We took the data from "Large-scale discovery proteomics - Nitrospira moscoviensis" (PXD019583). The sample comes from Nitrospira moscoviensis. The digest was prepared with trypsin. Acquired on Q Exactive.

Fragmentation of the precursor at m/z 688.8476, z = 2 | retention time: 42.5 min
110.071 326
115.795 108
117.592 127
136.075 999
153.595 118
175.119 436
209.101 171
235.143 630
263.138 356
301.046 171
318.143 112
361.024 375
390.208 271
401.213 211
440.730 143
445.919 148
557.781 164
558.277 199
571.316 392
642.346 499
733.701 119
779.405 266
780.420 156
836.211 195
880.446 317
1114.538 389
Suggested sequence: YVSFTHAGLPER (prob. 0.99)
Modifications: none
Formula: C63H93N17O18
Precursor error: -5.7 ppm
Intensity explained: 78%
Organism: Nitrospira moscoviensis
Neutral mass: 1375.681 Da
Peak identities: 175.119 y1; 401.213 y3; 571.316 y5; 642.346 y6; 779.405 y7; 390.208 y7++; 880.446 y8; 440.730 y8++; 1114.538 y10; 557.781 y10++; 263.138 b2; 235.143 a2; 209.101 int(HA); 110.071 H immonium; 136.075 Y immonium; 558.277 y10++ iso1